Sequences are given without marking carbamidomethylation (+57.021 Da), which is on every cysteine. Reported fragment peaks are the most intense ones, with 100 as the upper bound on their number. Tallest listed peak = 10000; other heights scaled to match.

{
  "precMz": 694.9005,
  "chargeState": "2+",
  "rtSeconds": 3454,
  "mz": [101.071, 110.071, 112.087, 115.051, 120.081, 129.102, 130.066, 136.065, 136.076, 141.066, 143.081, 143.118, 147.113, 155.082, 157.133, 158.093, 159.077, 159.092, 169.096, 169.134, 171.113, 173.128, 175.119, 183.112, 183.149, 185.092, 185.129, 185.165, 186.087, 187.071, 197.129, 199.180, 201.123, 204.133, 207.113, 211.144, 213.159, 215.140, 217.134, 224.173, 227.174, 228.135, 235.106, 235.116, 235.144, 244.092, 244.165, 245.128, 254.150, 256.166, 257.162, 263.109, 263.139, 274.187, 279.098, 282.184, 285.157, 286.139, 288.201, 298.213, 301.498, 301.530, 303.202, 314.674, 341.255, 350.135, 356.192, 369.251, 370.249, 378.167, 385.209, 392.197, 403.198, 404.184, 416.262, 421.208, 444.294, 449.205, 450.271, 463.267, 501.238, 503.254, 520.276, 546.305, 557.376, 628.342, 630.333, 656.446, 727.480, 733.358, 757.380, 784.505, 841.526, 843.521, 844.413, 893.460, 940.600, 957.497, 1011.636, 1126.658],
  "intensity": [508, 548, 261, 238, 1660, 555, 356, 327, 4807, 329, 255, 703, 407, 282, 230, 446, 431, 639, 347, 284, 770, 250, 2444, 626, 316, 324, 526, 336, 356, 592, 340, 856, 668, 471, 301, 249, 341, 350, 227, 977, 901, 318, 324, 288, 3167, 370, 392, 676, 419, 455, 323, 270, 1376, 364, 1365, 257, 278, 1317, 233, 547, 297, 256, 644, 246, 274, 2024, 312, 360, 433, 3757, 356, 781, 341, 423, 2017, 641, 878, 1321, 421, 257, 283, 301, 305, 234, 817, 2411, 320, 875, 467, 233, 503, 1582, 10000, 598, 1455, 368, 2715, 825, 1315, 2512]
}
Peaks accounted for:
| m/z | ion |
|---|---|
| 175.119 | y1+ +R |
| 274.187 | y2+ +V |
| 444.294 | y4+ +GL |
| 557.376 | y5+ +L |
| 656.446 | y6+ +V |
| 727.480 | y7+ +A |
| 784.505 | y8+ +G |
| 841.526 | y9+ +G |
| 940.600 | y10+ +V |
| 1011.636 | y11+ +A |
| 1126.658 | y12+ +D |
| 263.139 | b2+ +VY |
| 378.167 | b3+ +D |
| 449.205 | b4+ +A |
| 733.358 | b8+ |
| 158.093 | y1-NH3+ |
| 257.162 | y2-NH3+ |
| 370.249 | y3-NH3+ |
| 245.128 | b2-H2O+ |
| 235.144 | a2+ |
| 421.208 | a4+ |
| 115.051 | int(GG) |
| 143.118 | int(AV-CO) |
| 159.077 | int(DA-CO) |
| 171.113 | int(AV) |
| 185.165 | int(VL-CO) |
| 186.087 | int(GGA) |
| 187.071 | int(DA) |
| 213.159 | int(VL) |
| 228.135 | int(AVG) |
| 279.098 | int(YD) |
| 285.157 | int(AVGG) |
| 286.139 | int(DAV) |
| 350.135 | int(YDA) |
| 112.087 | imm. R-NH3 |
| 136.076 | imm. Y |
Possible identities:
1. VYDAVGGAVLGLVR	0.99
Formula: C63H105N17O18
Intensity explained: 61%
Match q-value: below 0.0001
Neutral mass: 1387.786 Da
Residues the ladder does not order: V1-Y2, G11-L12
Apparently also in the isolation window: LLAALTEAGGQVLSEPDGALR/3 at m/z 694.38, with b2+ 227.174, y2+ 288.201, b3+ 298.213, b4+ 369.251, y4+ 416.262, y6+ 628.342, y7+ 757.380, y8+ 844.413, y9+ 957.497

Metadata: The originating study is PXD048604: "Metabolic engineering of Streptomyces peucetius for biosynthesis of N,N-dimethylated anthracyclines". The sample analysed here came from Streptomyces peucetius subsp. caesius. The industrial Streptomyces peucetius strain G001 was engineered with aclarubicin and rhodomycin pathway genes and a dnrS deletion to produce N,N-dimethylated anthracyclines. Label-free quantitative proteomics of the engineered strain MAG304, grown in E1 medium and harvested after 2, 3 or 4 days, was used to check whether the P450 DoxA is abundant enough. Proteolysis: trypsin. MS2 spectra: HCD, acquired on Q Exactive HF.